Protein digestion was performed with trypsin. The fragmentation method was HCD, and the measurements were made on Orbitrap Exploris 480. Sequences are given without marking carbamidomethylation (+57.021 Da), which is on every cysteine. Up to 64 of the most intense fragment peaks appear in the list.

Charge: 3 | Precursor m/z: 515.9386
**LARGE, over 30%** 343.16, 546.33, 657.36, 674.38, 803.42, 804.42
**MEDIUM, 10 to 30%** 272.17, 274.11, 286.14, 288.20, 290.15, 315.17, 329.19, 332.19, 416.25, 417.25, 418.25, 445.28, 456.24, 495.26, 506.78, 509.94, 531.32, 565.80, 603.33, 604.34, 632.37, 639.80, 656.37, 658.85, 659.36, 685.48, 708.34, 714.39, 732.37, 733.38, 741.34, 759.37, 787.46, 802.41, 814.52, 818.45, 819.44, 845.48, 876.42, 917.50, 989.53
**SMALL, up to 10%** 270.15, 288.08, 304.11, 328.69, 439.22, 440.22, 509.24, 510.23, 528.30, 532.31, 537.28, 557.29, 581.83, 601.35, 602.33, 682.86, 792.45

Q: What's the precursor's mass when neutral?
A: Evaluating 3 × (m/z − 1.00728) gives 1544.794 Da.

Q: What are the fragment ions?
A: 304.11 is int TSD, 315.17 is a3, 328.69 is y6-18(2+), 332.19 is y3, 343.16 is b3, 439.22 is b4-17, 445.28 is y4, 456.24 is b4, 495.26 is y9(2+), 509.94 is precursor-18(3+), 537.28 is y10-17(2+), 546.33 is y5, 557.29 is b5, 602.33 is y11(2+), 656.37 is y6-18, 657.36 is y6-17, 674.38 is y6, 741.34 is b7-18, 787.46 is y7, 989.53 is y9

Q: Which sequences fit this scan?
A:
1. VDQLTSDIQTLNAK (90%)

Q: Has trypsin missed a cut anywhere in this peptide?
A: Missed sites: 0.